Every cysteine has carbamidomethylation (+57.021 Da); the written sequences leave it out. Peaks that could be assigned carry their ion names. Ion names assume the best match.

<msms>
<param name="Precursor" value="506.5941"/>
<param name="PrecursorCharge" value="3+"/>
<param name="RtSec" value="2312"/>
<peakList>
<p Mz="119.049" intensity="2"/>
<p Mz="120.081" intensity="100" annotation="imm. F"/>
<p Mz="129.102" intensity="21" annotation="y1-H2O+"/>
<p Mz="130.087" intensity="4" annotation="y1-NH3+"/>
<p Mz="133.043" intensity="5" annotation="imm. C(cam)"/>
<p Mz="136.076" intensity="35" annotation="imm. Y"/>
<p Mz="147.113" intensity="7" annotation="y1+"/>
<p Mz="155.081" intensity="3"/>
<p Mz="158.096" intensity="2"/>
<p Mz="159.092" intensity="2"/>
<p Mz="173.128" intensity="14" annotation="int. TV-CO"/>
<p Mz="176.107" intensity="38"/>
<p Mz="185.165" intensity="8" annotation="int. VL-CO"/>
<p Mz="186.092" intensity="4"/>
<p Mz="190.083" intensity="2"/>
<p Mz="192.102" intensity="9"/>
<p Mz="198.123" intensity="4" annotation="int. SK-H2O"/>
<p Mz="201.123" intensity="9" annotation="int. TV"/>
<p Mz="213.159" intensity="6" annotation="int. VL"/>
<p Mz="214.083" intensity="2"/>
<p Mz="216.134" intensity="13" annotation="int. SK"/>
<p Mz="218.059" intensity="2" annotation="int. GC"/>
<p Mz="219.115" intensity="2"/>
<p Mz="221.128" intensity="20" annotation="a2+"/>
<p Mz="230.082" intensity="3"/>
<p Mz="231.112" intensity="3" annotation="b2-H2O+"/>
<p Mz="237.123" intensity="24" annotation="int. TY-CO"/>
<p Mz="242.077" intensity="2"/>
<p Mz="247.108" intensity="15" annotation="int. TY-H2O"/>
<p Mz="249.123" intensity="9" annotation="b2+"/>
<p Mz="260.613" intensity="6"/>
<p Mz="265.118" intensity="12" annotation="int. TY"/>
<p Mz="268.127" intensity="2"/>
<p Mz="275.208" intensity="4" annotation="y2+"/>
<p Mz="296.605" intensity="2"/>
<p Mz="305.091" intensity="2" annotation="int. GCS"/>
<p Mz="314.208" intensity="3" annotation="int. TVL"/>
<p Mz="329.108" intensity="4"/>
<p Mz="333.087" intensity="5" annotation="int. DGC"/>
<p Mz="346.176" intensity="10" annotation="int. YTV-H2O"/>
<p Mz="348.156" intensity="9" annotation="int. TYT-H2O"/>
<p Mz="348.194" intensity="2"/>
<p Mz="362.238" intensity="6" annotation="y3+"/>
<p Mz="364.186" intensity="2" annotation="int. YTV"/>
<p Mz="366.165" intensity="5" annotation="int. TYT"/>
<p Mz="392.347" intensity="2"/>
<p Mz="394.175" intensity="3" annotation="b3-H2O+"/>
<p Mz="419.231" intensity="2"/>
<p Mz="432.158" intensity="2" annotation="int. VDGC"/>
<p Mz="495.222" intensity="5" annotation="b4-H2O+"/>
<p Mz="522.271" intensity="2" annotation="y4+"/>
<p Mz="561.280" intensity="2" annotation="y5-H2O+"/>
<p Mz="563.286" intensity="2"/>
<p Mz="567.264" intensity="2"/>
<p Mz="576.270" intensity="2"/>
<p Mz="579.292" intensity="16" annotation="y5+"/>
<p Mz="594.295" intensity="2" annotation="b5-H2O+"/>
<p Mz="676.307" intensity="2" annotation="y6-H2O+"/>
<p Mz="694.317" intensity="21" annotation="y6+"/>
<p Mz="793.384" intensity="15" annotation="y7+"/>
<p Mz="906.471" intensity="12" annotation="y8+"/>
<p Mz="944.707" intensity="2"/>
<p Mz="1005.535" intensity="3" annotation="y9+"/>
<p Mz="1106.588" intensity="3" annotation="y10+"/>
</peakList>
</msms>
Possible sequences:
  FTYTVLVDGCSKK, probability 99%
Modifications: only the fixed ones; Molecular formula: C68H108N16O21S; Error: +0.6 ppm; Intensity explained: 83%; Source protein: Collagen alpha-2(I) chain (Col1a2, P02466); Measured neutral mass: 1516.760 Da; Order not fixed by the main ion series: F1-T2

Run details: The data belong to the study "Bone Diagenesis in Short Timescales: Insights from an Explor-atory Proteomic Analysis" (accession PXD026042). The analysed material came from Rattus rattus. Digest: trypsin. Analysis was carried out on Q Exactive HF.